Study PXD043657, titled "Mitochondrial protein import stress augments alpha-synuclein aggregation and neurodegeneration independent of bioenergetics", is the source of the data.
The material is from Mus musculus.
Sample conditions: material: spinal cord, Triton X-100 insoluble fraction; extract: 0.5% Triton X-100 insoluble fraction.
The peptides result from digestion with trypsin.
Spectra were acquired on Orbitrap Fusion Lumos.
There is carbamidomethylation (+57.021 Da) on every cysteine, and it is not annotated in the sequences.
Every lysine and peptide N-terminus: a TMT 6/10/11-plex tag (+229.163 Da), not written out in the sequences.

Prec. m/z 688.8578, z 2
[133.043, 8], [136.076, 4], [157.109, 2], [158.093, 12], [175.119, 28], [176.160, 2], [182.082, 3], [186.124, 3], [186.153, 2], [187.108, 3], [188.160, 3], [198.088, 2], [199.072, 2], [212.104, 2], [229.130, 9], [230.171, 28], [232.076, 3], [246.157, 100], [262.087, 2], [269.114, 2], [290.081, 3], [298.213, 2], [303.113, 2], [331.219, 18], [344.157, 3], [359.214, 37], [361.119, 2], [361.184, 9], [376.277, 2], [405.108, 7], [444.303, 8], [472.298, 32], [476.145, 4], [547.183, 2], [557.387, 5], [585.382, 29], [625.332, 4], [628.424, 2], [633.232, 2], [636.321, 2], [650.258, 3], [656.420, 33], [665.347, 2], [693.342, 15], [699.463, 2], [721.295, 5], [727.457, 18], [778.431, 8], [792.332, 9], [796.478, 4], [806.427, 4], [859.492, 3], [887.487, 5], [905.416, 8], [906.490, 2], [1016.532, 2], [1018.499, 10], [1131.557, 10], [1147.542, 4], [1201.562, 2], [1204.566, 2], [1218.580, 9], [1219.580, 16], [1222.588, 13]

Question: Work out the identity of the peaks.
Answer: y1 +R = 175.12; y2 +A = 246.16; y3 +D = 361.18; y5 +CE = 650.26; y6 +A = 721.30; y7 +A = 792.33; y8 +L = 905.42; y9 +L = 1018.50; b1 +E = 359.21; b2 +L = 472.30; b3 +L = 585.38; b4 +A = 656.42; b5 +A = 727.46; b6 +C = 887.49; b7 +E = 1016.53; b8 +D = 1131.56; y1-H2O = 157.11; y1-NH3 = 158.09; y2-NH3 = 229.13; y3-NH3 = 344.16; y5-NH3 = 633.23; a1 = 331.22; a2 = 444.30; a3 = 557.39; a4 = 628.42; a5 = 699.46; a6 = 859.49; internal AC = 232.08; internal CE-CO = 262.09; internal CE = 290.08; internal LLA = 298.21; internal AAC = 303.11; internal ACE = 361.12; internal CED = 405.11; internal ACED = 476.15; imm. C(cam) = 133.04; cleaved tag = 230.17

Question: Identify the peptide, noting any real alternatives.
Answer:
1. ELLAACEDAR (99%)

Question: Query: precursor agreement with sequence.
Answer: That is an error of +3.0 ppm, since the calculated m/z is 688.8557.

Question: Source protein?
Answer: Spectrin beta chain (Sptbn4, Q8VIE5), residues 1922 to 1931.